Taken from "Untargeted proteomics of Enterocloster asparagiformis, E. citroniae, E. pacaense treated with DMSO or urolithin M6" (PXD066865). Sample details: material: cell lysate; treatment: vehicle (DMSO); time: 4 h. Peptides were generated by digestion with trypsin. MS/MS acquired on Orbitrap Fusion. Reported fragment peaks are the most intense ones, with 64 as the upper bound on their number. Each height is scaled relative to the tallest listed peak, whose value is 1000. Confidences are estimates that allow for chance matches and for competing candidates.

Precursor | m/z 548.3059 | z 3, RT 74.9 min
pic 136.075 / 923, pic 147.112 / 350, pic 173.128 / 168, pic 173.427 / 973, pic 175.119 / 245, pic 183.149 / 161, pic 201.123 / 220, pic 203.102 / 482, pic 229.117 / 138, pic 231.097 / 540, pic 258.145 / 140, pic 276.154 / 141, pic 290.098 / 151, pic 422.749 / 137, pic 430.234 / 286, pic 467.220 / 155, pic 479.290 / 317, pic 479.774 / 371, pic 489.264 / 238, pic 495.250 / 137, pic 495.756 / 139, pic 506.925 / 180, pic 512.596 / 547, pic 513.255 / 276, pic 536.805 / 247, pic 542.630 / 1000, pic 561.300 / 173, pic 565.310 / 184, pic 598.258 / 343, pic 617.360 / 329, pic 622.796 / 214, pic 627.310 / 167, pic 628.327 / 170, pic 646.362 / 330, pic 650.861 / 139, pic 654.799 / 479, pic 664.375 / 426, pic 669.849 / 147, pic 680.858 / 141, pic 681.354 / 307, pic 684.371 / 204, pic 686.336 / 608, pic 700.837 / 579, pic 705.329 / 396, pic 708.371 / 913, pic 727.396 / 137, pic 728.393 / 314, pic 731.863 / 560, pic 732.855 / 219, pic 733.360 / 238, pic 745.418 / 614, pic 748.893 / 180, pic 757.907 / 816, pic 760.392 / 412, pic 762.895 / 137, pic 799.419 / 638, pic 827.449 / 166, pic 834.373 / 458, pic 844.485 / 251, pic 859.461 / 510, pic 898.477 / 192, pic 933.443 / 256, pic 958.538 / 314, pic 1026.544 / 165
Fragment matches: 147.112 [y1], 276.154 [y2], 489.264 [y4], 617.360 [y5], 745.418 [y6], 844.485 [y7], 422.749 [y7++], 479.290 [y8++], 536.805 [y9++], 650.861 [y11++], 708.371 [y12++], 757.907 [y13++], 686.336 [b6], 799.419 [b7], 898.477 [b8], 1026.544 [b9], 684.371 [b12++], 748.893 [b13++], 258.145 [y2-H2O], 727.396 [y6-H2O], 728.393 [y6-NH3], 827.449 [y7-NH3], 542.630 [parent-NH3+++]
Best candidate: KVDIDDLVQKNVEK (confidence 0.99)
Modified residues: none
Calculated monoisotopic mass: 1641.8938 Da
Cleavages seen: 11 of 13
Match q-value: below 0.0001
Neutral mass: 1641.896 Da